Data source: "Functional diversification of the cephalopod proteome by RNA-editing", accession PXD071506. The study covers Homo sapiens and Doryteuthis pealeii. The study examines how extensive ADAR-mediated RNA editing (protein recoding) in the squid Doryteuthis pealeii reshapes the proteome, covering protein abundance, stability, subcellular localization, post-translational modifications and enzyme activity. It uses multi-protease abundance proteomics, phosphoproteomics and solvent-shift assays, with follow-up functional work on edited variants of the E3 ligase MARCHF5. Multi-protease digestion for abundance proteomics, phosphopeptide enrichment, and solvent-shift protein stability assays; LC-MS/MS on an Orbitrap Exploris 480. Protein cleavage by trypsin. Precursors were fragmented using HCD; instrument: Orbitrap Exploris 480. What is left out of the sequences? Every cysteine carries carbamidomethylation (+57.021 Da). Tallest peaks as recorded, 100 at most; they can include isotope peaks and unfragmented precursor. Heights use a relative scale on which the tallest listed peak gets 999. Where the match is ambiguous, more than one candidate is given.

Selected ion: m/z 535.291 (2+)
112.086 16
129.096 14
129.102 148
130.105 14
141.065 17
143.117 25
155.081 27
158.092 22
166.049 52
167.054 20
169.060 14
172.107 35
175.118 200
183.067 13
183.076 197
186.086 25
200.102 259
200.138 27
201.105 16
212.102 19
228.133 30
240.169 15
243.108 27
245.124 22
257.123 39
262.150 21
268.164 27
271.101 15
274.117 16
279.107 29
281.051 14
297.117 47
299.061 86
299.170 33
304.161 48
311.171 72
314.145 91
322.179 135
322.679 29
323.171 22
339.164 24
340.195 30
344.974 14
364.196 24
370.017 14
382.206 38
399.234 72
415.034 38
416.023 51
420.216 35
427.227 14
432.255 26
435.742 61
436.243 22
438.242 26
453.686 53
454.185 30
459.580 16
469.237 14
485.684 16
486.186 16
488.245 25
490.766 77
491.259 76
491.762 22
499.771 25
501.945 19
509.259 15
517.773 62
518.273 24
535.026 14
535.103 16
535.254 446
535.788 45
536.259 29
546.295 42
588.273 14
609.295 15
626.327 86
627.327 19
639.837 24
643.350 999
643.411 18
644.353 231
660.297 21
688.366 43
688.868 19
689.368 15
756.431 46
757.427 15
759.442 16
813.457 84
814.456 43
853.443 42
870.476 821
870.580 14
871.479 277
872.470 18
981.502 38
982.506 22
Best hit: AQGGIPNKER, probability 0.99
Modifications: none
Chemical formula: C44H76N16O15
Calculated monoisotopic mass: 1068.5676 Da
Matched intensity: 69%
Protein: Sec1-like protein (O62547)
Location: 159-168
Residues whose order the peaks leave open: none
Annotated peaks: imm R-NH3 at 112.086; y1-NH3 at 158.092; a2 at 172.107; y1 at 175.118; b2-NH3 at 183.076; int QG at 186.086; b2 at 200.102; b2 isotope at 201.105; int PN at 212.102; int GGI at 228.133; int QGG at 243.108; b3 at 257.123; int GIP at 268.164; b4-NH3 at 297.117; y2 at 304.161; b4 at 314.145; y5++ at 322.179; y5++ isotope at 322.679; int PNK at 340.195; int GIPN at 382.206; a5 at 399.234; b5 at 427.227; y3 at 432.255; y8++ at 435.742; y8++ isotope at 436.243; int PNKE at 469.237; y9-H2O++ at 490.766; y9-NH3++ at 491.259; y9-NH3++ isotope at 491.762; y9++ at 499.771; y4 at 546.295; y5-NH3 at 626.327; y5-NH3 isotope at 627.327; y5 at 643.350; y5 isotope at 644.353; y6 at 756.431; y6 isotope at 757.427; y7 at 813.457; y7 isotope at 814.456; y8-NH3 at 853.443; y8 at 870.476; y8 isotope at 871.479; y9-NH3 at 981.502; y9-NH3 isotope at 982.506